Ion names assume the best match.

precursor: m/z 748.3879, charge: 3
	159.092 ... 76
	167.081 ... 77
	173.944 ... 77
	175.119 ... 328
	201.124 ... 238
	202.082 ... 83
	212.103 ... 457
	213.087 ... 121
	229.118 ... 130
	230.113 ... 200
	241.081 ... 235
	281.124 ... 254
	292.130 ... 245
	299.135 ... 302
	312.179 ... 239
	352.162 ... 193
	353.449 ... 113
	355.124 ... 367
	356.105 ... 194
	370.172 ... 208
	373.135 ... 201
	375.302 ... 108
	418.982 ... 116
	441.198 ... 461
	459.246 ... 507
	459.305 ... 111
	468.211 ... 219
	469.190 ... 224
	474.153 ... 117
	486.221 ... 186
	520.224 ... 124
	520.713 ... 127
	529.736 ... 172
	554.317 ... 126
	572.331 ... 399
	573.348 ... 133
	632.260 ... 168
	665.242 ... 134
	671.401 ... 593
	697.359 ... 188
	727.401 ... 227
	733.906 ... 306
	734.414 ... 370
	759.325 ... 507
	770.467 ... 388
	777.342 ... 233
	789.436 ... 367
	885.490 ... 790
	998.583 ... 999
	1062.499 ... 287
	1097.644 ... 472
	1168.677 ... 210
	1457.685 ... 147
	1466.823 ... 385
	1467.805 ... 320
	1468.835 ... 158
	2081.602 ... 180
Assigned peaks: {"175.119": "y1", "312.179": "y2", "459.246": "y3", "572.331": "y4", "671.401": "y5", "770.467": "y6", "885.490": "y7", "998.583": "y8", "1097.644": "y9", "1168.677": "y10", "1466.823": "y13", "733.906": "y13 2+", "373.135": "b3", "486.221": "b4", "777.342": "b6", "554.317": "y4-H2O", "789.436": "y14-NH3 2+", "241.081": "b2-NH3", "355.124": "b3-H2O", "356.105": "b3-NH3", "468.211": "b4-H2O", "469.190": "b4-NH3", "632.260": "b5-NH3", "759.325": "b6-H2O", "230.113": "a2", "201.124": "int(DI-CO)", "202.082": "int(NS)", "212.103": "int(PN)", "229.118": "int(DI)", "281.124": "int(PNS-H2O)", "292.130": "int(YQ)", "299.135": "int(PNS)", "370.172": "int(PNSA)", "734.414": "y13 2+ iso1"}
Best hit: QEDIYQPNSAVLDVVIFHR
Probability: 0.99
Competing matches: nothing close
Mods: none; Chemical formula: C101H155N27O31; Precursor mass error: +1.6 ppm; Cleavages seen: 13 of 18; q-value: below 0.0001; Protein's organism: Diaphorina citri; Measured neutral mass: 2242.142 Da

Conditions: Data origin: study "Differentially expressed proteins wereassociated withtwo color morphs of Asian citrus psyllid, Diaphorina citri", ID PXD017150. Taxonomy: Diaphorina citri. Digestion was done with trypsin. The peptides were measured on Q Exactive.